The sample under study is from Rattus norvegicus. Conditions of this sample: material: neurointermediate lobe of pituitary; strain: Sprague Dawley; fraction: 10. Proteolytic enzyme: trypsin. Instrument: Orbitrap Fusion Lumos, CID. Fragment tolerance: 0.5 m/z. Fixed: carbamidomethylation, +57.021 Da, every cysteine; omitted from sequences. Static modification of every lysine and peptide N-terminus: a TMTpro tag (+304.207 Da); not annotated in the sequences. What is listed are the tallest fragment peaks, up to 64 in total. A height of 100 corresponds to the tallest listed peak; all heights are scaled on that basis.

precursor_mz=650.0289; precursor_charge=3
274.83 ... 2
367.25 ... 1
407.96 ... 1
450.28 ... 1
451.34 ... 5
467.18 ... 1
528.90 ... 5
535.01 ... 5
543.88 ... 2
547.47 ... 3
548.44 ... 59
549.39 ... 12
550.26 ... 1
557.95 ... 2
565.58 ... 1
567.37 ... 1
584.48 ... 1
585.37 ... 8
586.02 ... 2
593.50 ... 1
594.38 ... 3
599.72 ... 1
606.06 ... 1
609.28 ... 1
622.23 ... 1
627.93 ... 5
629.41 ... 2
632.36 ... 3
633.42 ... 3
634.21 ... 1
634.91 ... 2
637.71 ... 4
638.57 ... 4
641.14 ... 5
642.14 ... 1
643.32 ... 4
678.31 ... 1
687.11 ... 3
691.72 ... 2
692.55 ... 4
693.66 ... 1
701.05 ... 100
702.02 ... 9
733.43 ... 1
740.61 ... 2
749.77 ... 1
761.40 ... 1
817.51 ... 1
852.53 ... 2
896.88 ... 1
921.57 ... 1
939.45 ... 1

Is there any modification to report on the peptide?
No modifications to list.

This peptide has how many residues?
Peptide length = 12 residues.

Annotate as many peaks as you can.
y1 +K 451.34; y2 +P 548.44; y2^2+ 274.83; b7^2+ 543.88; b8^2+ +T 594.38; b10^2+ +NV 701.05; b7-H2O^2+ 535.01; b8-H2O^2+ 585.37; y2 isotope 549.39

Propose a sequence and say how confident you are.
DFGDLSFTNVPK
Confidence: 99%

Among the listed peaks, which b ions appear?
b7, b8 and b10.